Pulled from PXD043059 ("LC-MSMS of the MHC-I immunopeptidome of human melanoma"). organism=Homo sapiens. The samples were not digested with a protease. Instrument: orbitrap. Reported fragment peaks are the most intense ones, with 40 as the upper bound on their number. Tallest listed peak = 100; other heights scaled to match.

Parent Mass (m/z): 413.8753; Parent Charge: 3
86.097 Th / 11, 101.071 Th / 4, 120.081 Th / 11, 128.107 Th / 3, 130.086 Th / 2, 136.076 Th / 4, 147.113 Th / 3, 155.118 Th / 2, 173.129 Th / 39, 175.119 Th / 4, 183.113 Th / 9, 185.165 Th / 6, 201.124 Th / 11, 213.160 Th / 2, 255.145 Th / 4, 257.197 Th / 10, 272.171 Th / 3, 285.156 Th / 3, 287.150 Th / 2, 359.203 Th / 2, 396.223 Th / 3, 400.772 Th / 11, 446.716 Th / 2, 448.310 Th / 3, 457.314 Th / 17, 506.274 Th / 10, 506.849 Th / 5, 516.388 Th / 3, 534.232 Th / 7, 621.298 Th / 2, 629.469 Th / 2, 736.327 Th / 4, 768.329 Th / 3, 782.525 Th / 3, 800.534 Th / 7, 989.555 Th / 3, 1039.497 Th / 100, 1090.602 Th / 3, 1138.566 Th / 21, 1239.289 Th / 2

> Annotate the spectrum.
ion	m/z
imm(F)	120.081
a2	173.129
y1	175.119
b2-H2O	183.113
b2	201.124
y2-NH3	255.145
y2	272.171
y3	359.203
y7^2+	446.716
y4	506.274
int FRDD	534.232
y5	621.298
y6	736.327
y8	1039.497
y9	1138.566

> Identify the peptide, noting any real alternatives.
TVFRDDFSPR
Confidence: 99%
Lower-ranked matches: -

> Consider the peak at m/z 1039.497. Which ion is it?
m/z 1039.497 is labelled y8, which refers to the last 8 residues (FRDDFSPR), charge 1+.

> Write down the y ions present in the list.
y1, y2, y3, y4, y5, y6, y7, y8 and y9.